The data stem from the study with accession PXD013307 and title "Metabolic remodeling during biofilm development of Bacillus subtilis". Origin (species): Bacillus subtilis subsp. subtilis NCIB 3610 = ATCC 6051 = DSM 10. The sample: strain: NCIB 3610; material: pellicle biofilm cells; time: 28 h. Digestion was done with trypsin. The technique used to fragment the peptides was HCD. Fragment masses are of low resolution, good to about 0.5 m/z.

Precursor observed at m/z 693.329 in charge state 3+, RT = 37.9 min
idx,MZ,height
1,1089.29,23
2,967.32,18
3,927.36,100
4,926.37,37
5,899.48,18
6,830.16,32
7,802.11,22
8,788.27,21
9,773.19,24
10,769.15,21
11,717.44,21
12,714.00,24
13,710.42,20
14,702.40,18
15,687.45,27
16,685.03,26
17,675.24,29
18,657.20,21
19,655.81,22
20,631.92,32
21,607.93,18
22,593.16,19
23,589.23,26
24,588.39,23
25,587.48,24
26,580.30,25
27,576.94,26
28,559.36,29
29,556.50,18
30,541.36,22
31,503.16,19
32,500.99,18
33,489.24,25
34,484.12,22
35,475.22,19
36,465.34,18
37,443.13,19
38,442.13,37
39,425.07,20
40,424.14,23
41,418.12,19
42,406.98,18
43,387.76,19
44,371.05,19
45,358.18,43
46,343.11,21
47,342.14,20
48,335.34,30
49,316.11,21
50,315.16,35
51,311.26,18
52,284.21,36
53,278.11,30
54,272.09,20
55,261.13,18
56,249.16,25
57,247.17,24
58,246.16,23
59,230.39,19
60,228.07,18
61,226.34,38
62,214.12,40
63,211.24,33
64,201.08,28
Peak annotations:
mz,ion
261.13,y2 +KN
358.18,y3 +P
587.48,y5 +TK
201.08,b2 +TV
315.16,b3 +N
657.20,b7
788.27,b8 +M
687.45,p-H2O(3+)
What it could be:
* TVNVEGGMMAWEGETKPKN (confidence 0.90)
Mods: none; Elemental formula: C88H140N24O30S2; Calculated mass: 2076.9609 Da; Explained intensity: 13%; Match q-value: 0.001; Protein: Putative sulfurtransferase YtwF (ytwF, O32072); Location: 85-103; Organism: Bacillus subtilis; Precursor neutral mass: 2076.965 Da